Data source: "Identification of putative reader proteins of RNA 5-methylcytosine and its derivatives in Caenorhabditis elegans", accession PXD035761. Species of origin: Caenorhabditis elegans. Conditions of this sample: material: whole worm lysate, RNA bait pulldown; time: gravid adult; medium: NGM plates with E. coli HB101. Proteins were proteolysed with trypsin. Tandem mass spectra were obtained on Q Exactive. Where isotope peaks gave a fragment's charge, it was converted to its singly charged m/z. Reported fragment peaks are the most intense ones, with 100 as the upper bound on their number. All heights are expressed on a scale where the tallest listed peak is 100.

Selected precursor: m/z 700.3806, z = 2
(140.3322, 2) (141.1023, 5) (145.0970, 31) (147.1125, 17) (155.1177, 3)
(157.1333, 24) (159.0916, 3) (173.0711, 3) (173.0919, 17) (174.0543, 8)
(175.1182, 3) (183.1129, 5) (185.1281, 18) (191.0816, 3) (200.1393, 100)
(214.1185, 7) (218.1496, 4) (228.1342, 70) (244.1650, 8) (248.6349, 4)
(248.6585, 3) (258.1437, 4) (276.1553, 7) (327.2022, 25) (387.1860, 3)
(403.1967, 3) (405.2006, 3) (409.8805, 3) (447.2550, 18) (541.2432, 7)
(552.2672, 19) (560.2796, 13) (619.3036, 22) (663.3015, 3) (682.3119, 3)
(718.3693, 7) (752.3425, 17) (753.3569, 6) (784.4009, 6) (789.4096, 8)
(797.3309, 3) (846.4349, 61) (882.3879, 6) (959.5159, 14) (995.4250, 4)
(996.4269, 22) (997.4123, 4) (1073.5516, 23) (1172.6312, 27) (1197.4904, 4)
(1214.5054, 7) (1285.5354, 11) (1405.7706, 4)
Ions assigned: 147.1125 y1 | 276.1553 y2 | 789.4096 y6 | 1172.6312 y10 | 228.1342 b2 | 258.1437 y2-H2O | 200.1393 a2
Peptide candidates: {"INQAALDIEREK": "90%"}
Modifications: none | Mass error: -0.0 ppm | Intensity explained: 33% | Backbone bonds with an ion: 4 of 11 | From protein: SH3 domain-containing protein (pygo-1, O44447) | Stretches of unproven order: I1-N2, Q3-L6, D7-R10